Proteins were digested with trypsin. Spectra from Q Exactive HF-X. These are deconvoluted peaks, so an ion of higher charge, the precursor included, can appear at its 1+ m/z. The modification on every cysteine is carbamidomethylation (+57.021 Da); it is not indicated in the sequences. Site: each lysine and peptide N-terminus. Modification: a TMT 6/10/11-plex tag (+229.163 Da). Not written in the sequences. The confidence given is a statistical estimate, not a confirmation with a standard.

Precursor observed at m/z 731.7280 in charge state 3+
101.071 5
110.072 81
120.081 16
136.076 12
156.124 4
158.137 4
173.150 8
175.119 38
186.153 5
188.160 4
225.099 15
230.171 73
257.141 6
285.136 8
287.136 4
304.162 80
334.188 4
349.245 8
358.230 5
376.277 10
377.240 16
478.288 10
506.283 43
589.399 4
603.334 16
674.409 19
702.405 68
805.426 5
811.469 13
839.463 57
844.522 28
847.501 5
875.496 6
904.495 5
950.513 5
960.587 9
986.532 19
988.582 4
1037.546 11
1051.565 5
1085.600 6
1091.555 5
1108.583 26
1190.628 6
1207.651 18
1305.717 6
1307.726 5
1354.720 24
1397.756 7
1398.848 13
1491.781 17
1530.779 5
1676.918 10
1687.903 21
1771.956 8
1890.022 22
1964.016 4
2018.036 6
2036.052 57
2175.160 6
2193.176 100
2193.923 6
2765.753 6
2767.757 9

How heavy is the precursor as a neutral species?
From (m/z − 1.00728) × 3 we get 2192.162 Da.

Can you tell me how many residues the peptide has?
It contains 15 residues.

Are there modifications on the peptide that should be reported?
None to report.

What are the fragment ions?
110.072 is imm. H, 120.081 is imm. F, 175.119 is y1, 230.171 is cleaved tag, 257.141 is int HF-CO, 285.136 is int HF, 287.136 is y2-NH3, 304.162 is y2, 334.188 is int PVH, 349.245 is a1, 377.240 is b1, 478.288 is a2, 506.283 is b2, 603.334 is b3, 674.409 is a4, 702.405 is b4, 811.469 is a5, 839.463 is b5, 950.513 is y6, 986.532 is b6, 1037.546 is y7, 1085.600 is b7, 1091.555 is y8-NH3, 1108.583 is y8, 1190.628 is y9-NH3, 1207.651 is y9, 1354.720 is y10, 1491.781 is y11, 1687.903 is y13, 1890.022 is b13, 2193.176 is prec

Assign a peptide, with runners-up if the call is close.
FEPVHFVASSSKDER, almost certain, 99%